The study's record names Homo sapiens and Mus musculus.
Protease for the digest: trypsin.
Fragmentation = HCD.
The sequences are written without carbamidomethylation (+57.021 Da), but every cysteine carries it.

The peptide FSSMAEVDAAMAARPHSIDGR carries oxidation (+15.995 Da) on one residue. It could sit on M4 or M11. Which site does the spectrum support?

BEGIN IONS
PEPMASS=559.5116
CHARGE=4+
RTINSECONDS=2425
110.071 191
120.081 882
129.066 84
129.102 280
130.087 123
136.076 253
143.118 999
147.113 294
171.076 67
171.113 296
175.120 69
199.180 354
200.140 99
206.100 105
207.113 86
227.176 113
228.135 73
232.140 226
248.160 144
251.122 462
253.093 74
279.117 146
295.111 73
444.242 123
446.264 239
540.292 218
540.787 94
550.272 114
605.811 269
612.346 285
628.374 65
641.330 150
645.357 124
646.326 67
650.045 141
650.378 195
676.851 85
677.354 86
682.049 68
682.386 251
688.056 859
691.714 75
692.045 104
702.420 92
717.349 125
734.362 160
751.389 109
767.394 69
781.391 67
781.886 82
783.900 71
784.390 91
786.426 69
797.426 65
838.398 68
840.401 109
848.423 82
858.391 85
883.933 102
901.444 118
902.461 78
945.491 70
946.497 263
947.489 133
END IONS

The modification is placed on M4, which gives FSSM[+15.9949]AEVDAAMAARPHSIDGR. There is a fit between y11^2 at 605.811, y12^2 at 641.330 and y14^2 at 734.362 and M4, and none between y11^2 at 605.811, y12^2 at 641.330 and y14^2 at 734.362 and M11.

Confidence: confident, 99%
Assignments: 175.12 -> y1, 232.14 -> y2, 781.39 -> y7, 540.29 -> y10^2, 605.81 -> y11^2, 641.33 -> y12^2, 676.85 -> y13^2, 734.36 -> y14^2, 783.90 -> y15^2, 848.42 -> y16^2, 883.93 -> y17^2, 207.11 -> a2, 110.07 -> H immonium, 120.08 -> F immonium, 677.35 -> y13^2 iso1